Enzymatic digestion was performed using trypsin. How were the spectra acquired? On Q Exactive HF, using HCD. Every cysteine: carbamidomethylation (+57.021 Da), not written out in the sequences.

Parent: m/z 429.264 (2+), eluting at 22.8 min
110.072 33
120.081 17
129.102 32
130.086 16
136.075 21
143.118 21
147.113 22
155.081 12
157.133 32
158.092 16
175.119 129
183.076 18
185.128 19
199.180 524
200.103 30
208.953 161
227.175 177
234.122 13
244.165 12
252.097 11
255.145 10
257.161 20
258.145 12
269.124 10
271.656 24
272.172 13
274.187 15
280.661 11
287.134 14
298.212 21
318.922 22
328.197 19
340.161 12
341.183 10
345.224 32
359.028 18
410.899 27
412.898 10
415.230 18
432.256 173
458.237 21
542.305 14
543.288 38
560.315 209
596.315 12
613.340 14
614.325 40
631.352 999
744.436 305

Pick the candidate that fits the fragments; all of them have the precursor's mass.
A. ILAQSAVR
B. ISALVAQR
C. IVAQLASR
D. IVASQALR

Chosen: A (ILAQSAVR).

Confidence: 99%
What each peak is: {"175.12": "y1", "274.19": "y2", "345.22": "y3", "432.26": "y4", "560.32": "y5", "280.66": "y5^2+", "631.35": "y6", "744.44": "y7", "227.18": "b2", "298.21": "b3", "158.09": "y1-NH3", "257.16": "y2-NH3", "328.20": "y3-NH3", "415.23": "y4-NH3", "542.31": "y5-H2O", "543.29": "y5-NH3", "271.66": "y5-H2O^2+", "613.34": "y6-H2O", "614.33": "y6-NH3", "199.18": "a2", "157.13": "int LA-CO", "185.13": "int LA", "200.10": "int AQ", "258.15": "int SAV", "269.12": "int AQS-H2O", "287.13": "int AQS"}